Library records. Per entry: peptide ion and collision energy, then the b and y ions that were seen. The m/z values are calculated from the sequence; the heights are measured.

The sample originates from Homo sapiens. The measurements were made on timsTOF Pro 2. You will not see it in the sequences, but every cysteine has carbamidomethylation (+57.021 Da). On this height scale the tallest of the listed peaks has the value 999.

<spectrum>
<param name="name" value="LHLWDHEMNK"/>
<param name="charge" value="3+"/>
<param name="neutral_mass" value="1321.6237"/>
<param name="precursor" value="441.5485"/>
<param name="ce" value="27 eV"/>
<mz>251.15 364.23 387.17 392.20 401.70 480.21 521.24 550.31 605.28 658.30 665.34 773.32 959.40</mz>
<intensity>599 642 900 247 829 670 143 730 659 351 999 335 571</intensity>
<annotation>"b(2)" "b(3)" "y(6)^2+" "y(3)" "b(6)^2+" "y(7)^2+" "y(4)" "b(4)" "y(9)^2+" "y(5)" "b(5)" "y(6)" "y(7)"</annotation>
</spectrum>

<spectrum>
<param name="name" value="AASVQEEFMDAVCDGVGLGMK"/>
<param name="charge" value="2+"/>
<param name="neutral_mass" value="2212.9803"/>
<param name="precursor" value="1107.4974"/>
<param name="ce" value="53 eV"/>
<mz>329.18 335.17 448.26 505.28 586.28 661.37 776.40 862.39 936.43 993.43 1035.50 1106.53 1108.46 1221.56 1352.60</mz>
<intensity>476 517 370 999 153 570 382 470 206 317 306 376 405 911 311</intensity>
<annotation>"b(4)" "y(3)" "y(4)" "y(5)" "b(6)" "y(7)" "y(8)" "b(8)" "y(9)" "b(9)" "y(10)" "y(11)" "b(10)" "y(12)" "y(13)"</annotation>
</spectrum>

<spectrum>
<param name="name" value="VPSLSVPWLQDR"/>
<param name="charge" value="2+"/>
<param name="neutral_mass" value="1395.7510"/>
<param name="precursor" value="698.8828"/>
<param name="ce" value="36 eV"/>
<mz>284.16 418.20 484.28 531.29 583.34 717.37 814.42 866.48 913.49 979.56 1000.52 1113.61 1200.64 1297.69</mz>
<intensity>157 258 327 269 184 458 999 175 175 90 198 387 159 145</intensity>
<annotation>"b(3)" "y(3)" "b(5)" "y(4)" "b(6)" "y(5)" "y(6)" "b(8)" "y(7)" "b(9)" "y(8)" "y(9)" "y(10)" "y(11)"</annotation>
</spectrum>

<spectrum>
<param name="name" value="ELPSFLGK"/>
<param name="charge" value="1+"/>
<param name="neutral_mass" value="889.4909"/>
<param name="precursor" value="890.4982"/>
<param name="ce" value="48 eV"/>
<mz>317.22 427.22 464.29 551.32 574.29 648.37 687.37 744.39</mz>
<intensity>864 723 448 737 672 999 532 615</intensity>
<annotation>"y(3)" "b(4)" "y(4)" "y(5)" "b(5)" "y(6)" "b(6)" "b(7)"</annotation>
</spectrum>

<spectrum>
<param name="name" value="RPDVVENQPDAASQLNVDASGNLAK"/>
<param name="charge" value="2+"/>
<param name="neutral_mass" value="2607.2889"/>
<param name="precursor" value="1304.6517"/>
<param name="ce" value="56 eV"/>
<mz>660.37 775.39 874.46 938.47 1150.55</mz>
<intensity>190 396 214 999 706</intensity>
<annotation>"y(7)" "y(8)" "y(9)" "b(8)" "b(10)"</annotation>
</spectrum>

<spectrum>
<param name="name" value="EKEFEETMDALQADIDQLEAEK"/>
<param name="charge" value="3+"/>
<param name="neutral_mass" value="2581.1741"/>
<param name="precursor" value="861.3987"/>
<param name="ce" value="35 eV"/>
<mz>476.24 570.23 589.32 630.31 717.38 726.32 761.84 792.34 819.35 832.40 895.93 933.41 945.49 1024.43 1060.52 1131.55 1139.46 1210.49 1259.61 1323.58</mz>
<intensity>609 999 378 474 315 747 500 340 441 537 290 160 147 340 348 500 336 311 449 365</intensity>
<annotation>"y(4)" "b(9)^2+" "y(5)" "y(11)^2+" "y(6)" "b(12)^2+" "b(13)^2+" "b(6)" "b(14)^2+" "y(7)" "y(16)^2+" "b(16)^2+" "y(8)" "b(8)" "y(9)" "y(10)" "b(9)" "b(10)" "y(11)" "b(11)"</annotation>
</spectrum>